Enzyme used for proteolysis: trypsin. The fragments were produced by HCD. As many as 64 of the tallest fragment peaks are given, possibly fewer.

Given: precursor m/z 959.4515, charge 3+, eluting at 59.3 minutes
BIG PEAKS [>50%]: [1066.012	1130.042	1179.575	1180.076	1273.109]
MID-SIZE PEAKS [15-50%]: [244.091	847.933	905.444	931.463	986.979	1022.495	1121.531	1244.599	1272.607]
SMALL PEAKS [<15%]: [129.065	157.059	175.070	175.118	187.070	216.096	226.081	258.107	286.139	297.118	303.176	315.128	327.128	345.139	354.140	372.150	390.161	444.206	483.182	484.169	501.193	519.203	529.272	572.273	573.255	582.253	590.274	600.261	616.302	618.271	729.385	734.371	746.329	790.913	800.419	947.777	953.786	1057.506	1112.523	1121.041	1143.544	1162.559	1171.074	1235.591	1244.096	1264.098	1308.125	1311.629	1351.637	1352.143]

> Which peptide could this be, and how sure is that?
- SSSAGEVQSAYDNLRPAPDMAISPEQR (almost certain, 99%)

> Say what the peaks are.
129.065 int. AG, 157.059 b2-H2O, 175.070 b2, 175.118 y1, 187.070 int. GE, 216.096 int. QS, 244.091 b3-H2O, 258.107 int. EQ, 286.139 int. GEV, 303.176 y2, 315.128 b4-H2O, 345.139 int. SAGE, 372.150 b5-H2O, 390.161 b5, 444.206 int. EVQS, 501.193 b6-H2O, 519.203 b6, 529.272 y4, 572.273 y10 2+, 590.274 a7, 600.261 b7-H2O, 616.302 y5, 618.271 b7, 729.385 y6, 734.371 y13 2+, 746.329 b8, 790.913 y14 2+, 800.419 y7, 847.933 y15 2+, 905.444 y16 2+, 931.463 y8, 986.979 y17 2+, 1022.495 y18 2+, 1057.506 y19-NH3 2+, 1066.012 y19 2+, 1121.041 y20-H2O 2+, 1121.531 y20-NH3 2+, 1130.042 y20 2+, 1143.544 y10, 1179.575 y21 2+, 1180.076 y21 2+ M+1, 1235.591 y22-NH3 2+, 1244.096 y22 2+, 1244.599 y22 2+ M+1, 1264.098 y23-NH3 2+, 1272.607 y23 2+, 1273.109 y23 2+ M+1, 1308.125 y24 2+, 1311.629 y12

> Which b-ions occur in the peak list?
b2, b5, b6, b7 and b8.

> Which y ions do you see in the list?
y1, y2, y4, y5, y6, y7, y8, y10, y12, y13, y14, y15, y16, y17, y18, y19, y20, y21, y22, y23 and y24.

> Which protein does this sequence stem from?
isocitrate dehydrogenase (NADP(+)) (FGENESH: predicted gene_15.66, A0A0K3CMN9, Rhodotorula toruloides), residues 83 to 109.

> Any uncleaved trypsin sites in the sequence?
None present.